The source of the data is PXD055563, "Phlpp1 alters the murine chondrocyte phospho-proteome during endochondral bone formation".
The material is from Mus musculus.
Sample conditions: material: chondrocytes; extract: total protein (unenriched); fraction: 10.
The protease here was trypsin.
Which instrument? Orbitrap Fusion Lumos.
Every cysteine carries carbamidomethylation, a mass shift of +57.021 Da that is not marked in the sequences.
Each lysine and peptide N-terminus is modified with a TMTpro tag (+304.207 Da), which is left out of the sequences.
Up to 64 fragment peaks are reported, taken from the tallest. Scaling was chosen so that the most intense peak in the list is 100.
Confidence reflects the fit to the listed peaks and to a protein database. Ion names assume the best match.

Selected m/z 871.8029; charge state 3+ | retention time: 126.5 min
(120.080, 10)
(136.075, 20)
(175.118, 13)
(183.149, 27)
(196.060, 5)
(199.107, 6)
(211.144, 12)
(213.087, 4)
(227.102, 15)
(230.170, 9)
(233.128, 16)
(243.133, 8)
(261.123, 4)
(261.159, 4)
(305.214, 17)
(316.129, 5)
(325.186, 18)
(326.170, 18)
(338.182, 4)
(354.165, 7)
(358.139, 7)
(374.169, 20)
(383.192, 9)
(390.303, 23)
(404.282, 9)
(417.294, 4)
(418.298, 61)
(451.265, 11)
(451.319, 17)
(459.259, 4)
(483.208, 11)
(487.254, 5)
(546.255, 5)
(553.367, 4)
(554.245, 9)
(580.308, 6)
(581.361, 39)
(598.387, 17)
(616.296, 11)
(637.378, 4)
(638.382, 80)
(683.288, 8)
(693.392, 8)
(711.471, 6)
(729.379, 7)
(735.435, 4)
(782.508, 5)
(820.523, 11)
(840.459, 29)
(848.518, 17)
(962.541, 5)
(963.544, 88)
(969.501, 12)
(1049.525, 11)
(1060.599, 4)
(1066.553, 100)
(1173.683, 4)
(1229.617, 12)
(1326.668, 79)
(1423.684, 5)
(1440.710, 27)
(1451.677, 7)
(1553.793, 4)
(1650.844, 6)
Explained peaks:
175.118 y1+ +R
338.182 y2+ +Y
451.265 y3+ +L
580.308 y4+ +E
693.392 y5+ +L
840.459 y6+ +F
969.501 y7+ +E
1066.553 y8+ +P
1229.617 y9+ +Y
1326.668 y10+ +P
1440.710 y11+ +N
1553.793 y12+ +I
1650.844 y13+ +P
418.298 b1+ +I
581.361 b2+ +Y
638.382 b3+ +G
735.435 b4+ +P
848.518 b5+ +L
963.544 b6+ +D
1060.599 b7+ +P
1173.683 b8+ +I
1049.525 y8-NH3+
1423.684 y11-NH3+
390.303 a1+
553.367 a2+
820.523 a5+
183.149 internal PL-CO
199.107 internal PE-CO
211.144 internal PL
213.087 internal DP
227.102 internal PE
233.128 internal PY-CO
243.133 internal LE
261.123 internal PY
261.159 internal FL
325.186 internal PIN
326.170 internal PLD
374.169 internal PEF
383.192 internal GPLD
487.254 internal PEFL
616.296 internal PEFLE
729.379 internal PEFLEL
120.080 Imm-F
136.075 Imm-Y
305.214 tag ion
Proposed peptide: IYGPLDPINPYPEFLELYR
Posterior probability: 99%
Lower-ranked matches: -
Modified residues: only the fixed ones
Mass error: +0.7 ppm
Intensity explained: 86%
Bond coverage: 18 of 18
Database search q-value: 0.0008
From protein: Mesoderm-specific transcript protein (Mest, Q07646)
Protein positions: 279-297
Measured neutral mass: 2612.387 Da
Cleavage: one end was not made by the enzyme